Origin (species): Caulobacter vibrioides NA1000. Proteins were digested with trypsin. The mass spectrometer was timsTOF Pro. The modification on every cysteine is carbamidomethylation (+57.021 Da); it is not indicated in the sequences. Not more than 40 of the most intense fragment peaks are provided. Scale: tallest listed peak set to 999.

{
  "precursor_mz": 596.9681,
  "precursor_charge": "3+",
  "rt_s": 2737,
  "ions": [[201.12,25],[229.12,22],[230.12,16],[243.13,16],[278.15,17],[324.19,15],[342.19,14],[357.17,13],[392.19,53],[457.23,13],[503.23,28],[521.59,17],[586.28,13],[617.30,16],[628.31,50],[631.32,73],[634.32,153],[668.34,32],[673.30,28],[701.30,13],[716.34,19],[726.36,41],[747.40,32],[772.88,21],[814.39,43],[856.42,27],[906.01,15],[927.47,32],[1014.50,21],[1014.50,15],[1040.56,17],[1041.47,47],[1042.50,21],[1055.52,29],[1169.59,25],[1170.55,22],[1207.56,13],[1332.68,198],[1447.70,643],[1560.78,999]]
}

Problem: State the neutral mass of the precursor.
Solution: In daltons, 1787.882, from (m/z − 1.00728) × 3.

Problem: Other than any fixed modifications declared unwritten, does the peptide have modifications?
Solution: No, there is none to report.

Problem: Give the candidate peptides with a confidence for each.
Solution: DILDAGRDWIIENMK [secure, 99%]

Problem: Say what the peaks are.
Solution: a2 at 201.12 | b2 at 229.12 | internal IE at 243.13 | y2 at 278.15 | b3-H2O at 324.19 | y3 at 392.19 | b4 at 457.23 | y4-H2O at 503.23 | y5-NH3 at 617.30 | y10++ at 631.32 | y5 at 634.32 | y6 at 747.40 | b8 at 856.42 | a9 at 1014.50 | b9 at 1042.50 | y11 at 1332.68 | y12 at 1447.70 | y13 at 1560.78

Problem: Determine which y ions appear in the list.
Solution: y2, y3, y5, y6, y10, y11, y12 and y13.

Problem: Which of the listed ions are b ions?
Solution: b2, b4, b8 and b9.

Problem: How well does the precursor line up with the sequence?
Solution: Error in ppm: -2.9 (calculated m/z 596.9698).